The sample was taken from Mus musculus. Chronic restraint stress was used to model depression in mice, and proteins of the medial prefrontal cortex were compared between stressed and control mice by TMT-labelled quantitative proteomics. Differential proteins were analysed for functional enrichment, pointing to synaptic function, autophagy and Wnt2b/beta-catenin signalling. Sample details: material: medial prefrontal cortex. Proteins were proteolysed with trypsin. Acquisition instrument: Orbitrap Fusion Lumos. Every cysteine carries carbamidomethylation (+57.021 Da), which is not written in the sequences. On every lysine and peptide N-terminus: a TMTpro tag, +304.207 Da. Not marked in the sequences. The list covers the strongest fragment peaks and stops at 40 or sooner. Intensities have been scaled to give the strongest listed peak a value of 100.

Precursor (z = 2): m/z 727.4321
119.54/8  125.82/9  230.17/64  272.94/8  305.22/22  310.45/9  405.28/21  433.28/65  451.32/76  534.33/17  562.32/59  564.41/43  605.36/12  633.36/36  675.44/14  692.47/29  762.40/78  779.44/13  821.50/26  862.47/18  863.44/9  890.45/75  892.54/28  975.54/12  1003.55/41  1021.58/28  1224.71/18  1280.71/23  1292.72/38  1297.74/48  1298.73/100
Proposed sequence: QEAEQLK (high)
Calculated mass: 1452.8433 Da
Intensity explained: 64%
Bond coverage: 6 of 6
Residues whose order the peaks leave open: none
Assignments: 305.22 tag ion | 405.28 a1 | 433.28 b1 | 451.32 y1 | 534.33 a2 | 562.32 b2 | 564.41 y2 | 605.36 a3 | 633.36 b3 | 675.44 y3-NH3 | 692.47 y3 | 762.40 b4 | 821.50 y4 | 890.45 b5 | 892.54 y5 | 1003.55 b6 | 1021.58 y6